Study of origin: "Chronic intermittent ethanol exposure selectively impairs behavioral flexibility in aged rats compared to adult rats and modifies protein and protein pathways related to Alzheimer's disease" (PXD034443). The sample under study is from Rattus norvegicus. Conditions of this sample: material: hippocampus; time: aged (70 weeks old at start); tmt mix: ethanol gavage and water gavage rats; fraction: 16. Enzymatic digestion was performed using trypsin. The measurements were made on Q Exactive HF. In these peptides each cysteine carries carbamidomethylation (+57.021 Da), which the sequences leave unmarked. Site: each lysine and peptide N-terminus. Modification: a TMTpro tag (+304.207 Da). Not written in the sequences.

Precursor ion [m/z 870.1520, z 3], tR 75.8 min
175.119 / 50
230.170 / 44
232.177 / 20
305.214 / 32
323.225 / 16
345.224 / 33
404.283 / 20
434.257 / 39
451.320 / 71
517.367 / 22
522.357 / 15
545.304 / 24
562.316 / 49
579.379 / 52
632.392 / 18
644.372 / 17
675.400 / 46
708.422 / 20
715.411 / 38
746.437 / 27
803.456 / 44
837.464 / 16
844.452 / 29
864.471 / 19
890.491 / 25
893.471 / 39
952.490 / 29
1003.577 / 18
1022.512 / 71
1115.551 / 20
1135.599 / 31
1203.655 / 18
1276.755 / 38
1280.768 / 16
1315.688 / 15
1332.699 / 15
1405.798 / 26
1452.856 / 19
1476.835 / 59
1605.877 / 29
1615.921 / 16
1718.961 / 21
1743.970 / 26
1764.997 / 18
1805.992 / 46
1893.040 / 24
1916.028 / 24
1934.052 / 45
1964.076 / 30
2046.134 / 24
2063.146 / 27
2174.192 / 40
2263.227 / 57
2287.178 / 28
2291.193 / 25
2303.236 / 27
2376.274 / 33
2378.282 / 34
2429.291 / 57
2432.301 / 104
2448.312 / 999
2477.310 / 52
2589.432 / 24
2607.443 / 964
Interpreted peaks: y1 at 175.12, intact tag at 305.21, y3 at 345.22, b1 at 434.26, y5 at 545.30, b2 at 562.32, y6 at 644.37, b3 at 675.40, y7 at 715.41, b4 at 803.46, y8 at 844.45, precursor-NH3^3 at 864.47, b5 at 890.49, b6 at 1003.58, b8 at 1203.66, y9 at 1276.76, b9 at 1332.70, y10 at 1405.80, y11 at 1476.84, y12 at 1605.88, y13 at 1718.96, b10 at 1765.00, y14 at 1805.99, y15-H2O at 1916.03, y15 at 1934.05, b13-H2O at 2046.13
Putative peptide: EQIQSLEAEKEAVAEAVR
Posterior probability: 99%
PTMs: only the fixed ones; Chemical formula: C100[13C]14H192N26[15N]4O38; Precursor error: -0.9 ppm; Share of listed intensity explained: 21%; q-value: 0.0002; Protein match: Serine--tRNA ligase, mitochondrial (Sars2, D3ZM09); Residues: 101-118; Protein's organism: Rattus norvegicus; Stretches of unproven order: A14-E15, A16-V17